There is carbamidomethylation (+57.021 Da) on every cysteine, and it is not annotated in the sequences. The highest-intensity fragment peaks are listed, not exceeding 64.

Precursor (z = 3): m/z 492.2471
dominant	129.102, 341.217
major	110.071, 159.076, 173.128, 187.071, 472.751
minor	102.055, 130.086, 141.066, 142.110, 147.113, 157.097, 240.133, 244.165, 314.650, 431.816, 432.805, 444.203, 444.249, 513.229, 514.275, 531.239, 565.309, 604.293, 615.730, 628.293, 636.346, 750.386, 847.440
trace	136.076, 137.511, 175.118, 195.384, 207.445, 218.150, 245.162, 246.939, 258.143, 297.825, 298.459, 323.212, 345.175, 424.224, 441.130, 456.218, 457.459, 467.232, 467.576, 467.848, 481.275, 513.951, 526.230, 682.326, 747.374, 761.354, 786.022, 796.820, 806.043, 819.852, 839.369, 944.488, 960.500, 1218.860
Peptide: GEEKSPPNASHPPK - 99%
Modified residues: none; Elemental formula: C63H99N19O22; Mass error: -1.2 ppm; Share of listed intensity explained: 62%; Cleavages seen: 9 of 13; Order not shown by the fragments: G1-E2, E3-S5, S10-H11
Ions assigned: y1 = 147.113 | y2 = 244.165 | y3 = 341.217 | y5 = 565.309 | y6 = 636.346 | y7 = 750.386 | y8 = 847.440 | y8^2 = 424.224 | y9 = 944.488 | y9^2 = 472.751 | b2 = 187.071 | b5 = 531.239 | b6 = 628.293 | b6^2 = 314.650 | y1-H2O = 129.102 | y1-NH3 = 130.086 | b5-H2O = 513.229 | a2 = 159.076 | int. EK-H2O = 240.133 | int. EK = 258.143 | int. EKS = 345.175 | imm. E = 102.055 | imm. H = 110.071

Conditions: Sample source (organism): Homo sapiens. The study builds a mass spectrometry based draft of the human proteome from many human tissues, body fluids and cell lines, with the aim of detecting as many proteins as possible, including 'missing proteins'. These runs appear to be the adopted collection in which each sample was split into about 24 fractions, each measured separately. Fragmentation was done with HCD.